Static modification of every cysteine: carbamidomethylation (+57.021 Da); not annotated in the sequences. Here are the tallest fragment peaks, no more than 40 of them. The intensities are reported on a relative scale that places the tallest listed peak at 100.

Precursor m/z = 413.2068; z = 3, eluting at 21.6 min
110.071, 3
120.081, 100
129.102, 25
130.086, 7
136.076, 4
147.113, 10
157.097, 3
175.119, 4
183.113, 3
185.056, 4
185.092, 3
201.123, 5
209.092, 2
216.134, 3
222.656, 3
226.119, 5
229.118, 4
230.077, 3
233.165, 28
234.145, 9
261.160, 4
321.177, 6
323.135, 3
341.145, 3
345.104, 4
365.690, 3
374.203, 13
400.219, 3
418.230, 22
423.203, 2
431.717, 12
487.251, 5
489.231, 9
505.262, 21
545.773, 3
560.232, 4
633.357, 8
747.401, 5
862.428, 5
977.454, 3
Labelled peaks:
m/z 147.113: y1
m/z 234.145: y2
m/z 321.177: y3
m/z 418.230: y4
m/z 505.262: y5
m/z 633.357: y6
m/z 747.401: y7
m/z 374.203: y7(2+)
m/z 862.428: y8
m/z 431.717: y8(2+)
m/z 977.454: y9
m/z 489.231: y9(2+)
m/z 545.773: y10(2+)
m/z 261.160: b2
m/z 129.102: y1-H2O
m/z 130.086: y1-NH3
m/z 216.134: y2-H2O
m/z 400.219: y4-H2O
m/z 487.251: y5-H2O
m/z 365.690: y7-NH3(2+)
m/z 423.203: y8-NH3(2+)
m/z 233.165: a2
m/z 157.097: int. SP-CO
m/z 185.092: int. SP
m/z 201.123: int. LD-CO
m/z 229.118: int. LD
m/z 230.077: int. N[Deamidated]N
m/z 345.104: int. DN[Deamidated]N
m/z 120.081: imm. F
Best candidate: FLDN[Deamidated]NKSPSSK
Match confidence: very high
Modifications: deamidation on N4; Formula: C53H84N14O20; Precursor mass error: -0.0 ppm; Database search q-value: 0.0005; Observed mass: 1236.599 Da; Residues whose order the peaks leave open: none

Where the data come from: Species in the dataset: Sulfurospirillum multivorans and Sulfurospirillum cavolei NBRC 109482. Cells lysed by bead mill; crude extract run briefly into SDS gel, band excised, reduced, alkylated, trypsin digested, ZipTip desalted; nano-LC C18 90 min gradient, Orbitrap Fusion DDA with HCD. The sample: material: cells; extract: crude extract, short SDS gel cleanup. Peptides were produced with trypsin as the protease. Run on Orbitrap Fusion, fragmented with HCD.